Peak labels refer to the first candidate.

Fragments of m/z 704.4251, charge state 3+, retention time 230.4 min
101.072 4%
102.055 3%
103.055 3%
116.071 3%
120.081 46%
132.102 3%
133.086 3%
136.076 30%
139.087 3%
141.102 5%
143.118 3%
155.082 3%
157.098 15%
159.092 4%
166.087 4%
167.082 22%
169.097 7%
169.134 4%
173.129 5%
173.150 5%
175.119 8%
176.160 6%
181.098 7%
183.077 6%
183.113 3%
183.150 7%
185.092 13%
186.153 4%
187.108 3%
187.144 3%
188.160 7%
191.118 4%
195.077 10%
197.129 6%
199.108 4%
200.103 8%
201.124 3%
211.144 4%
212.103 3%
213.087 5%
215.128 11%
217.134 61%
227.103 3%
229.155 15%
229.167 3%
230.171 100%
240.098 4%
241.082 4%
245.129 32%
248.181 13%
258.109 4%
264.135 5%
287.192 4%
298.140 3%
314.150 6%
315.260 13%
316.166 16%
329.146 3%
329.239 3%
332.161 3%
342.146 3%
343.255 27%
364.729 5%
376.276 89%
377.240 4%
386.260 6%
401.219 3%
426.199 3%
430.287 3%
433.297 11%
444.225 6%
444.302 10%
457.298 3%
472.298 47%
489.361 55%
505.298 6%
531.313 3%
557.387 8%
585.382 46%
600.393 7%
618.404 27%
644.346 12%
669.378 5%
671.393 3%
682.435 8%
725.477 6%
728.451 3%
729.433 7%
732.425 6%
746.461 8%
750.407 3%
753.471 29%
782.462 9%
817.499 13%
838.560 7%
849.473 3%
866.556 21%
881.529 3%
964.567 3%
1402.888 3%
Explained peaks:
376.276: y1
489.361: y2
618.404: y3
746.461: y4
817.499: y5
964.567: y6
531.313: y7^2
343.255: b1
472.298: b2
585.382: b3
682.435: b4
753.471: b5
866.556: b6
600.393: y3-H2O
728.451: y4-H2O
729.433: y4-NH3
364.729: y4-H2O^2
315.260: a1
444.302: a2
557.387: a3
725.477: a5
838.560: a6
141.102: internal PA-CO
157.098: internal PS-CO
167.082: internal PS-H2O
169.097: internal PA
183.150: internal LP-CO
185.092: internal PS
200.103: internal AQ
211.144: internal LP
217.134: internal PF-CO
240.098: internal QE-H2O
245.129: internal PF
258.109: internal QE
314.150: internal SPF-H2O
316.166: internal PFA
329.146: internal AQE
332.161: internal SPF
444.225: internal PFAQ
101.072: imm(Q)
102.055: imm(E)
120.081: imm(F)
230.171: tag ion
Rank 1: (+229.16)-LELPALPSPFAQELK(+229.16) (prob. 99%)
Cleavages seen: 13 of 14
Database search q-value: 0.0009
Species: Emiliania huxleyi
Order not fixed by the main ion series: P7-S8

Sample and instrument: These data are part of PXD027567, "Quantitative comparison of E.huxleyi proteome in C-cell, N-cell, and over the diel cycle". The biological source of the sample is Emiliania huxleyi. The protein sample was treated with trypsin for digestion. The measurements used Q Exactive HF as the mass spectrometer and HCD for fragmentation.